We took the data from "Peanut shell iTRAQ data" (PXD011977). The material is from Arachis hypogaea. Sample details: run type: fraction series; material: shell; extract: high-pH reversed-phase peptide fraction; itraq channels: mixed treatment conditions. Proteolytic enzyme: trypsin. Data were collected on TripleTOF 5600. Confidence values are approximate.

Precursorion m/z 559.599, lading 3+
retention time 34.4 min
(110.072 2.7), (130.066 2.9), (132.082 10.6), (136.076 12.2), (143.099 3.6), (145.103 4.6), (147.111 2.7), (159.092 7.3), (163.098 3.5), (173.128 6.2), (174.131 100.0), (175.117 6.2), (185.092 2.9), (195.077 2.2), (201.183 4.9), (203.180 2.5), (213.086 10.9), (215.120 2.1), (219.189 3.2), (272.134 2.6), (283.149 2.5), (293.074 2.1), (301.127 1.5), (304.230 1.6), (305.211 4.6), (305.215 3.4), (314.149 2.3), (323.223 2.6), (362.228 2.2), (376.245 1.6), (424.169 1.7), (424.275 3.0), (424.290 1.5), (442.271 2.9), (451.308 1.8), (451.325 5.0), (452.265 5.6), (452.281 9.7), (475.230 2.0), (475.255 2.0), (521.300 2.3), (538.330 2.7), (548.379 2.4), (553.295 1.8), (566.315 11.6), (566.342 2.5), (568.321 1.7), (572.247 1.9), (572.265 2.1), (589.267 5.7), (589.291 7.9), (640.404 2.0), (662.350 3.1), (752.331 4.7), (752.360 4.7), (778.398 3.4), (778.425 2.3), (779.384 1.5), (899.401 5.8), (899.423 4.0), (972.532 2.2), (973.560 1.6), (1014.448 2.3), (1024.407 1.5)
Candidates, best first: {"[+304.2054]-FNPDFYNWNR": "99%"}
PTMs: an iTRAQ 8-plex tag on the N-terminus; Elemental formula: C72[13C]7H105N20[15N]O20; Calculated monoisotopic mass: 1675.8050 Da
Ion assignments:
(110.072 2.7) unknown, (130.066 2.9) unknown, (132.082 10.6) unknown, (136.076 12.2) immonium Y, (143.099 3.6) unknown, (145.103 4.6) unknown, (147.111 2.7) unknown, (159.092 7.3) immonium W, (163.098 3.5) unknown, (173.128 6.2) unknown, (174.131 100.0) unknown, (175.117 6.2) y1+, (185.092 2.9) unknown, (195.077 2.2) unknown, (201.183 4.9) unknown, (203.180 2.5) unknown, (213.086 10.9) unknown, (215.120 2.1) unknown, (219.189 3.2) unknown, (272.134 2.6) y2-NH3+, (283.149 2.5) unknown, (293.074 2.1) unknown, (301.127 1.5) unknown, (304.230 1.6) unknown, (305.211 4.6) tag ion, (305.215 3.4) unknown, (314.149 2.3) unknown, (323.223 2.6) unknown, (362.228 2.2) unknown, (376.245 1.6) unknown, (424.169 1.7) unknown, (424.275 3.0) unknown, (424.290 1.5) a1+, (442.271 2.9) unknown, (451.308 1.8) unknown, (451.325 5.0) unknown, (452.265 5.6) unknown, (452.281 9.7) b1+, (475.230 2.0) y3+, (475.255 2.0) unknown, (521.300 2.3) unknown, (538.330 2.7) a2+, (548.379 2.4) unknown, (553.295 1.8) unknown, (566.315 11.6) b2+, (566.342 2.5) unknown, (568.321 1.7) unknown, (572.247 1.9) unknown, (572.265 2.1) y4-NH3+, (589.267 5.7) unknown, (589.291 7.9) y4+, (640.404 2.0) unknown, (662.350 3.1) unknown, (752.331 4.7) unknown, (752.360 4.7) y5+, (778.398 3.4) b4+, (778.425 2.3) unknown, (779.384 1.5) unknown, (899.401 5.8) unknown, (899.423 4.0) y6+, (972.532 2.2) unknown, (973.560 1.6) unknown, (1014.448 2.3) y7+, (1024.407 1.5) unknown